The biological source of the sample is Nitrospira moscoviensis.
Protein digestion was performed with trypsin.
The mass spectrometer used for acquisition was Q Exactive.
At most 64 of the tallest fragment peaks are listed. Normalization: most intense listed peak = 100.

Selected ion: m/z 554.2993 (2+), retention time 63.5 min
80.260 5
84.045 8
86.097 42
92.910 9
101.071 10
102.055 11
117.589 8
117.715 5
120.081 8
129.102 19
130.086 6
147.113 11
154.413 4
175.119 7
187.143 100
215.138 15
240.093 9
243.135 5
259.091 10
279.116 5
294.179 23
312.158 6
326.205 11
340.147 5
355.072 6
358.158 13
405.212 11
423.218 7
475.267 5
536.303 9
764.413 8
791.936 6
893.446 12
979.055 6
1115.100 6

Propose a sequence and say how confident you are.
1. TLEEVIEFK | high

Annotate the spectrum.
147.11 → y1
294.18 → y2
423.22 → y3
536.30 → y4
764.41 → y6
893.45 → y7
215.14 → b2
129.10 → y1-18
130.09 → y1-17
405.21 → y3-18
187.14 → a2
259.09 → EE internal
340.15 → EEV-18 internal
358.16 → EEV internal
84.05 → imm(E-18)
86.10 → imm(L/I)
102.06 → imm(E)
120.08 → imm(F)